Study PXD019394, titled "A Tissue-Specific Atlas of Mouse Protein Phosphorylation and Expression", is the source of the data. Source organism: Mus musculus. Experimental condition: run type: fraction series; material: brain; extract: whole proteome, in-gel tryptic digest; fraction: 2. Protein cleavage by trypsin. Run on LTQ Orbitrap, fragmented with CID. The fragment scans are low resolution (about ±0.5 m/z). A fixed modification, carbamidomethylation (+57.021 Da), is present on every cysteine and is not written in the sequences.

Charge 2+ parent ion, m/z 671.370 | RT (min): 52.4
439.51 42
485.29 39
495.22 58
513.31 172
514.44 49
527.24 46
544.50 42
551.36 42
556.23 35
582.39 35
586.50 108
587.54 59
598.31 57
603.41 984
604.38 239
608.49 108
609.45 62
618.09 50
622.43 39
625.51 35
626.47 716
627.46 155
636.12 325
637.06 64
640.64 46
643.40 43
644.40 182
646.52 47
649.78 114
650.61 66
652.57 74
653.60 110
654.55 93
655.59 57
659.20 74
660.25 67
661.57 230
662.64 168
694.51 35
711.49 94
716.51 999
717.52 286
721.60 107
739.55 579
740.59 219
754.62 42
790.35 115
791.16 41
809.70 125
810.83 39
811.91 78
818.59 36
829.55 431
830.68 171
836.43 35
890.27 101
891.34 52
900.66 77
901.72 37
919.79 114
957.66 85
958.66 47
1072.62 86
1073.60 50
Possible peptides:
  GIVDGAILPTETR | 0.99
Modified residues: none; Molecular formula: C58H100N16O20; Calculated mass: 1340.7300 Da; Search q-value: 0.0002; Source protein: Autophagy-related protein 2 homolog B (Atg2b, Q80XK6); Protein positions: 1120-1132; Organism: Mus musculus; Precursor neutral mass: 1340.725 Da; Order not shown by the fragments: G1-V3, P9-R13
Marked peaks: 513.31 is b6, 514.44 is b6+i, 603.41 is y5, 604.38 is y5+i, 608.49 is b7-H2O, 626.47 is b7, 627.46 is b7+i, 711.49 is a8, 716.51 is y6, 717.52 is y6+i, 721.60 is b8-H2O, 739.55 is b8, 740.59 is b8+i, 818.59 is b9-H2O, 829.55 is y7, 830.68 is y7+i, 900.66 is y8, 901.72 is y8+i, 957.66 is y9, 958.66 is y9+i, 1072.62 is y10, 1073.60 is y10+i